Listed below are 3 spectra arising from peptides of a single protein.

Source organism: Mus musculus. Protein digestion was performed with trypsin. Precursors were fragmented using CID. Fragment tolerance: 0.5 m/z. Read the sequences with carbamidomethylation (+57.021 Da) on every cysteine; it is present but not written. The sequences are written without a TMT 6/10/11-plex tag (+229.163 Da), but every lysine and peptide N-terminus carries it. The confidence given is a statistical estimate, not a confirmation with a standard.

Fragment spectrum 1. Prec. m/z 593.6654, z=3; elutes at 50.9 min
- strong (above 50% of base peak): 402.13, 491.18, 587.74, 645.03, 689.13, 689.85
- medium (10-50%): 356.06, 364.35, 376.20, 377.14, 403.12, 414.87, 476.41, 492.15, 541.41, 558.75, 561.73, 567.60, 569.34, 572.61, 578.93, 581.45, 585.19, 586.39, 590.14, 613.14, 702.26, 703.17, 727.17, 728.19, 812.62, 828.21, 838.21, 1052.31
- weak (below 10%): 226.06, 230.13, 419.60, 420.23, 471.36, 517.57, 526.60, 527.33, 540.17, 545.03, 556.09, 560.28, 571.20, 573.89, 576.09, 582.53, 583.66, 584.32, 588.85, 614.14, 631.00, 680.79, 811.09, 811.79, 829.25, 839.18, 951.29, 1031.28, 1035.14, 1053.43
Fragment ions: y1 +K (376.20) | y2 +D (491.18) | y3 +V (590.14) | y4 +H (727.17) | y4^2 (364.35) | y5 +T (828.21) | y5^2 (414.87) | y6^2 +L (471.36) | y8^2 +PQ (583.66) | y11^2 +PGG (689.85) | b2 +GD (402.13) | b4 +PG (556.09) | b5 +G (613.14) | b6^2 +P (356.06) | b7 +Q (838.21) | b7^2 (419.60) | b8 +L (951.29) | b8^2 (476.41) | b9 +T (1052.31) | b11^2 +HV (645.03) | b12^2 +D (702.26) | b9-H2O^2 (517.57) | b10-H2O^2 (586.39) | a5 (585.19) | precursor-H2O^3 (587.74) | y1 M+1 (377.14) | b2 M+1 (403.12) | y2 M+1 (492.15) | b5 M+1 (614.14) | y4 M+1 (728.19) | y5 M+1 (829.25) | b7 M+1 (839.18) | b9 M+1 (1053.43)
Sequence: GDPGGPQLTHVDK (high)

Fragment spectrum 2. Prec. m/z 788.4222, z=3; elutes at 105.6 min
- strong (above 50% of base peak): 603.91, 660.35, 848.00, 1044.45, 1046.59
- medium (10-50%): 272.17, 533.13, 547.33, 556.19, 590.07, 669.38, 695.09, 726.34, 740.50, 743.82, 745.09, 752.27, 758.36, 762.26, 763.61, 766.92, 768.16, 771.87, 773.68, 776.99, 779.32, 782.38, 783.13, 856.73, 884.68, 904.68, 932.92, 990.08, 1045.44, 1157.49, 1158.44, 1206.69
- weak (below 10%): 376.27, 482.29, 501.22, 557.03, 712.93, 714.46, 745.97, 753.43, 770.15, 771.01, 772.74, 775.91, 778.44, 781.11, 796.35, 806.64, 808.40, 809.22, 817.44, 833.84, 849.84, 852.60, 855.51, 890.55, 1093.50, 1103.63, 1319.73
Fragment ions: y2 +PR (272.17) | y5 +GNI (556.19) | y6 +I (669.38) | y8 +TN (884.68) | y9 +C (1044.45) | y10 +L (1157.49) | b2 +RD (501.22) | b7 (1093.50) | b7^2 (547.33) | b8 +L (1206.69) | b8^2 (603.91) | b9 +L (1319.73) | b9^2 (660.35) | b10^2 +C (740.50) | b12^2 +TN (848.00) | b13^2 +I (904.68) | b14^2 +G (932.92) | b15^2 +N (990.08) | b16^2 +I (1046.59) | y4-NH3 (482.29) | b5-H2O (855.51) | precursor-H2O^3 (782.38) | y5 M+1 (557.03) | y9 M+1 (1045.44) | y10 M+1 (1158.44)
Sequence: RDVLCGYLLCTNIGNIPR (high)

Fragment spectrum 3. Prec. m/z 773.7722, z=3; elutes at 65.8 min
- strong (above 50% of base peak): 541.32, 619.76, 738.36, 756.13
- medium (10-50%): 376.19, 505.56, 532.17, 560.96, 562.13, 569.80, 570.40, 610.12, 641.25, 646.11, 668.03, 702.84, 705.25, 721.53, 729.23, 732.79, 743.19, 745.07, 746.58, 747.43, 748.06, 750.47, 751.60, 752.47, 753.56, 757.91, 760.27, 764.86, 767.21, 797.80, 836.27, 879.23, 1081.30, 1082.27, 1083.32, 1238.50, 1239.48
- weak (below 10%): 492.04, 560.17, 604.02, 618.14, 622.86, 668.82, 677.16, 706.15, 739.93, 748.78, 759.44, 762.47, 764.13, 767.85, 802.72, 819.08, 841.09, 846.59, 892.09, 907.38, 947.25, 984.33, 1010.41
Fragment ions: y1 +K (376.19) | y3 +EG (562.13) | y4 +D (677.16) | y7 +PLP (984.33) | y8 +P (1081.30) | y8^2 (541.32) | b2 +KY (750.47) | b4 +PY (1010.41) | b6 +PM (1238.50) | b6^2 (619.76) | b11^2 (879.23) | precursor-H2O^3 (767.85) | b6 M+1 (1239.48)
Sequence: KYPYPMPPLPDEGK (fairly high)

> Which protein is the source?
Disintegrin and metalloproteinase domain-containing protein 22 (Adam22, Q9R1V6).

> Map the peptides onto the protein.
GDPGGPQLTHVDK (74-86), RDVLCGYLLCTNIGNIPR (594-611), KYPYPMPPLPDEGK (877-890).

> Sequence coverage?
Coverage: 45 of 904 residues, 5%.